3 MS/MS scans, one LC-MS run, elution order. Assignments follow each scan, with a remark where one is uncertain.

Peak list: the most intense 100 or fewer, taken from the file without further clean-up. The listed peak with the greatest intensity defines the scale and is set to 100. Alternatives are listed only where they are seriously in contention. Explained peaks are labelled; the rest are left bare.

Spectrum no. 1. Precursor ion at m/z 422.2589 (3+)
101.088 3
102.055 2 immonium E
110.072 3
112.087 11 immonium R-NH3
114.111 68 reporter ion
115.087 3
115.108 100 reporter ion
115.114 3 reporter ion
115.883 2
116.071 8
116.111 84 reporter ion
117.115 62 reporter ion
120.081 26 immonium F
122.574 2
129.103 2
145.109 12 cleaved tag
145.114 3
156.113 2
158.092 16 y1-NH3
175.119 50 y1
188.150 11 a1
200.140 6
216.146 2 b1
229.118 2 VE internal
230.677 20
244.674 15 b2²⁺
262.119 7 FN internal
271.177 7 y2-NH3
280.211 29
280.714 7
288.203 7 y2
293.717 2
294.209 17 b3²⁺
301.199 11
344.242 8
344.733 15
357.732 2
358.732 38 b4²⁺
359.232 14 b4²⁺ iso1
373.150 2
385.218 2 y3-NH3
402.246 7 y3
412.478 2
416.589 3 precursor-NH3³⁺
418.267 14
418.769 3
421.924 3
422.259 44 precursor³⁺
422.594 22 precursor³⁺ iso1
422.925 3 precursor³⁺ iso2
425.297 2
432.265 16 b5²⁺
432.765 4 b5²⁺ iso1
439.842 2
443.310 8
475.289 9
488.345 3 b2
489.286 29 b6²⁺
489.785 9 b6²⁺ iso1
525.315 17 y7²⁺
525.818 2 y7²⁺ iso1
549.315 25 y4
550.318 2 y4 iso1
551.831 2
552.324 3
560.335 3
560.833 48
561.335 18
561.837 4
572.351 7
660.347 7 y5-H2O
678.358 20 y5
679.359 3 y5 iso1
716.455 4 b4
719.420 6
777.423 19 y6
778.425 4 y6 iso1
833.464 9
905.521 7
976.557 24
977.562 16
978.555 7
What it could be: {"(itraq4)-AK(itraq4)VEFNIR": "99%"}
Formula: C52[13C]6H97N15[15N]2O14
Theoretical neutral mass: 1263.7543 Da
From protein: SERPINE1 mRNA-binding protein 1 (Serbp1, Q9CY58)
Residues: 301-308

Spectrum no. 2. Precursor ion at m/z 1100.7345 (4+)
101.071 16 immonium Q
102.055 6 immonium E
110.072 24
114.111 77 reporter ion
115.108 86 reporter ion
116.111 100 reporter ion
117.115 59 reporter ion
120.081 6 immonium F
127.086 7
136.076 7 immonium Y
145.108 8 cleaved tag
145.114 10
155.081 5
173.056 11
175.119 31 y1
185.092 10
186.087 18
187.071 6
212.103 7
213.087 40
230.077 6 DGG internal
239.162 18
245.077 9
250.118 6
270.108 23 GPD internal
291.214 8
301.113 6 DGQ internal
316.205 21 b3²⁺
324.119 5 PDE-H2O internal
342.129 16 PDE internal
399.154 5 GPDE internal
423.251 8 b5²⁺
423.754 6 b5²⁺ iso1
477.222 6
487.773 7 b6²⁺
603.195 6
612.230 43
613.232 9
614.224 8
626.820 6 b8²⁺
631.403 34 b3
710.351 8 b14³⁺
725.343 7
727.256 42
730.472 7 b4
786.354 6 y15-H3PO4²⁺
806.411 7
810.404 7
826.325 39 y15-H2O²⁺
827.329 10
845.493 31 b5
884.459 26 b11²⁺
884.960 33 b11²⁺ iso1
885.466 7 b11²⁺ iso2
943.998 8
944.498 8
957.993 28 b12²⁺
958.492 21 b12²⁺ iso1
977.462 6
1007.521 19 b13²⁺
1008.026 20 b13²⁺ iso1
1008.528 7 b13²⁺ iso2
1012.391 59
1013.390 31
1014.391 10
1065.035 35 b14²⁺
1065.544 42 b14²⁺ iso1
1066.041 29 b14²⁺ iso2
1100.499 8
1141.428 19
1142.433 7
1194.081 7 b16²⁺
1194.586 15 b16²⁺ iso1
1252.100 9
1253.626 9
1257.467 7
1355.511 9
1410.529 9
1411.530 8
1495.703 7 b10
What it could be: {"(itraq4)-K(itraq4)VDVDEYDENK(itraq4)FVDEEDGGDGQAGPDEGEVDS(ph)C(cam)LR": "90%"}
Formula: C171[13C]9H276N46[15N]3O75PS
Theoretical neutral mass: 4398.8961 Da
From protein: Actin-related protein 2/3 complex subunit 5 (Arpc5, Q9CPW4)
Residues: 13-47

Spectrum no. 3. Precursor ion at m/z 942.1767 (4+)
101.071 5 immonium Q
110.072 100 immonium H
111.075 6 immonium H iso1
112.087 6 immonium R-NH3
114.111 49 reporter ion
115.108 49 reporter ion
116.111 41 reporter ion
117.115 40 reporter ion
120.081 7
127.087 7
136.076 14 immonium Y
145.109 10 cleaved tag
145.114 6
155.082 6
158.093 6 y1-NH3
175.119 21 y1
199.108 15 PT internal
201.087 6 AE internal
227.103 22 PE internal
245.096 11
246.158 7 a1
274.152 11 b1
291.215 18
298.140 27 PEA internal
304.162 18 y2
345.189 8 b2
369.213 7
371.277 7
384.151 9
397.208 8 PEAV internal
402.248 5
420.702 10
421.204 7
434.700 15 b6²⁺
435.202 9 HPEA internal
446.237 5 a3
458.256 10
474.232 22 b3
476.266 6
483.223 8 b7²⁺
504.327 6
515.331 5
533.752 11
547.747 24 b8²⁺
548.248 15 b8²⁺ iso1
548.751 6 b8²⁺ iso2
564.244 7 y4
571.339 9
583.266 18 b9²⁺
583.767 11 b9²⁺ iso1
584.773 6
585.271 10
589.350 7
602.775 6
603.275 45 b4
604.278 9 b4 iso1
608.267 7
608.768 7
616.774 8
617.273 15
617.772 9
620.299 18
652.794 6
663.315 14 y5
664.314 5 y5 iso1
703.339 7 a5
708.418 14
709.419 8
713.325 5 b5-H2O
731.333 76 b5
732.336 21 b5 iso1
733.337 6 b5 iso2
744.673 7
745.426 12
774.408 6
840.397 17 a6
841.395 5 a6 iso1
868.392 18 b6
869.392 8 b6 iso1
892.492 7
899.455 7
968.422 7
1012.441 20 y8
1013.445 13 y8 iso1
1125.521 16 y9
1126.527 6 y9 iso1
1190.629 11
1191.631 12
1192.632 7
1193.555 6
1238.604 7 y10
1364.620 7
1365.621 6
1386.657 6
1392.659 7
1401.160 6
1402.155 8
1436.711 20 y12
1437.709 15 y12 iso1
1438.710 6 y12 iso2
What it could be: {"(itraq4)-EAEEQHPEAVNWEDRPST(ph)PTILGYEVMEER": "75%", "(itraq4)-EAEEQHPEAVNWEDRPS(ph)TPTILGYEVMEER": "20%"}
From protein: Sorting nexin-16 (Snx16, Q8C080)
Residues: 92-121

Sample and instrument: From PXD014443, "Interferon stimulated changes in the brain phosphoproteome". The sample comes from Mus musculus. Conditions of this sample: material: primary astrocytes; extract: singly phosphorylated peptides; fraction: 2. Proteolysis: trypsin. Mass spectrometer used: Q Exactive.